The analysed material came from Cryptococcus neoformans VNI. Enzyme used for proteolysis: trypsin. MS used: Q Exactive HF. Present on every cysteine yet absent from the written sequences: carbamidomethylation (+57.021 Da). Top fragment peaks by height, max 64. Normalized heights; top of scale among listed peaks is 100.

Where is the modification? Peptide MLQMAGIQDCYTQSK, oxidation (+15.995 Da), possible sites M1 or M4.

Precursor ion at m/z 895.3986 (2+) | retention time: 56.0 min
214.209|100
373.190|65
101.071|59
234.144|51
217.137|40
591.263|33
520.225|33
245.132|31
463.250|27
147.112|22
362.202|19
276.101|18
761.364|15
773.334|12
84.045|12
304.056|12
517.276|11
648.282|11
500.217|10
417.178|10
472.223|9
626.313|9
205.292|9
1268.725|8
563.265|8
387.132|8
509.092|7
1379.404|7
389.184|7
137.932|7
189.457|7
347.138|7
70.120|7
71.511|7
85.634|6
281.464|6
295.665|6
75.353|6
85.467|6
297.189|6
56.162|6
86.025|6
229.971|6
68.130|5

The modified site is M4, giving MLQM(+15.99)AGIQDCYTQSK. Judged by b2 at 245.132, b3 at 373.190 and y13++ at 773.334, the fit is to M4 and not to M1.

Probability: 0.99
Assignments: {"Imm-Q-NH3": 84.045, "Imm-Q": 101.071, "y1": 147.112, "a2": 217.137, "y2": 234.144, "b2": 245.132, "internal QM(+15.99)": 276.101, "internal QM(+15.99)A": 347.138, "y3": 362.202, "b3": 373.190, "internal LQM(+15.99)": 389.184, "y4": 463.250, "b4": 520.225, "a5": 563.265, "b5": 591.263, "y5": 626.313, "b6": 648.282, "b7": 761.364, "y13++": 773.334}